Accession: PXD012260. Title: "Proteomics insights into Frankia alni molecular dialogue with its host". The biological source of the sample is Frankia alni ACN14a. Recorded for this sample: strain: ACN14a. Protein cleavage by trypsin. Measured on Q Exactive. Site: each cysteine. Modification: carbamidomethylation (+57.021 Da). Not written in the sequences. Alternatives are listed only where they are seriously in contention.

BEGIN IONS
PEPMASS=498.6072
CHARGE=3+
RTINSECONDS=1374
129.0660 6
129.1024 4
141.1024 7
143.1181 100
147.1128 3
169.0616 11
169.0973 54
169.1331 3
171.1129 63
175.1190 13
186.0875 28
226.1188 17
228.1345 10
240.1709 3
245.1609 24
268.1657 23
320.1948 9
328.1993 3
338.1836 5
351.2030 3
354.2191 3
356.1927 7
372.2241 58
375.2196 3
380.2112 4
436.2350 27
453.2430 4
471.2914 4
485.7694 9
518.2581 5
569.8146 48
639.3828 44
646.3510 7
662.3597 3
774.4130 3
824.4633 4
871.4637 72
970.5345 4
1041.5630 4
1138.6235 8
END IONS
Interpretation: GLGQPAVPQKEVDR
Confidence: almost certain
Precursor error: -0.0 ppm; Explained intensity: 74%; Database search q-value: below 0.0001; From protein: Putative citrate synthase 2 (FRAAL0109, Q0RUF1); Position in protein: 128-141; Organism: Frankia alni; Residues whose order the peaks leave open: G1-L2, E11-D13
Annotated peaks: 141.1024: internal-PA-28 | 143.1181: a2 | 169.0973: internal-PA | 171.1129: b2 | 175.1190: y1 | 186.0875: internal-GQ | 226.1188: internal-QP | 228.1345: b3 | 268.1657: internal-PAV | 328.1993: a4 | 338.1836: b4-18 | 356.1927: b4 | 436.2350: y7(2+) | 453.2430: b5 | 485.7694: y8(2+) | 518.2581: y4 | 569.8146: y10(2+) | 646.3510: y5 | 662.3597: y12(2+) | 774.4130: y6 | 871.4637: y7 | 970.5345: y8 | 1041.5630: y9 | 1138.6235: y10